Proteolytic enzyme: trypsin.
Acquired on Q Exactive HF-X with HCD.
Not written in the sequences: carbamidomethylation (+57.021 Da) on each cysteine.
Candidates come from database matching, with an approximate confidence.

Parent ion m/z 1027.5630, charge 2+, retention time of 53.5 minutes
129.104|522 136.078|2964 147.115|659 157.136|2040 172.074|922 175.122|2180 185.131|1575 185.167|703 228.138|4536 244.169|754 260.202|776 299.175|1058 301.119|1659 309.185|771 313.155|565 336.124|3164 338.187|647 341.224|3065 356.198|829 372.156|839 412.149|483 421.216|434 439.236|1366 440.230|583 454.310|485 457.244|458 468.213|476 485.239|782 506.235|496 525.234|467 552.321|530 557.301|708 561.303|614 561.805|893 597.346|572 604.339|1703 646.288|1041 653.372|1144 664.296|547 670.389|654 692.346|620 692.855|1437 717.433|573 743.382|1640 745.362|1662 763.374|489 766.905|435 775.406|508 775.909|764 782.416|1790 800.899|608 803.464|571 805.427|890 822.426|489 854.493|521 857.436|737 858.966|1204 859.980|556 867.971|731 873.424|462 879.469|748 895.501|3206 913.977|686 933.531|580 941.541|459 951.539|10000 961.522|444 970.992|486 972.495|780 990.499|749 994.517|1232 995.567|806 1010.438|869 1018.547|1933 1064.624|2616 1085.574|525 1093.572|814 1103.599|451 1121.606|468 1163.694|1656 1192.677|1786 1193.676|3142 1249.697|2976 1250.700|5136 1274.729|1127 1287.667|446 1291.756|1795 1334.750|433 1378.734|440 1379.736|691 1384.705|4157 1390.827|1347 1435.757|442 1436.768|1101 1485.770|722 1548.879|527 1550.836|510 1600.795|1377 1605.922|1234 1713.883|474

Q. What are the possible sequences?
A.
1. GDYLGGTVQVIPHITNEIK	99%

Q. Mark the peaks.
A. 147.115 = y1+ | 260.202 = y2+ | 604.339 = y5+ | 854.493 = y7+ | 951.539 = y8+ | 1064.624 = y9+ | 1163.694 = y10+ | 1291.756 = y11+ | 1390.827 = y12+ | 1605.922 = y15+ | 803.464 = y15++ | 941.541 = y17++ | 336.124 = b3+ | 506.235 = b5+ | 763.374 = b8+ | 990.499 = b10+ | 1103.599 = b11+ | 129.104 = y1-H2O+ | 933.531 = y8-H2O+ | 1274.729 = y11-NH3+ | 646.288 = b7-H2O+ | 745.362 = b8-H2O+ | 873.424 = b9-H2O+ | 972.495 = b10-H2O+ | 1085.574 = b11-H2O+ | 692.346 = int PHITNE | 136.078 = imm Y
Probable second peptide in the scan: INIIDTPGHVDFTVEVER [z=2] - 175.122 = y1+ | 228.138 = b2+ | 341.224 = b3+ | 454.310 = b4+ | 670.389 = b6+ | 879.469 = y7+ | 961.522 = b9+ | 1093.572 = y9+ | 1384.705 = y12+ | 1600.795 = y14+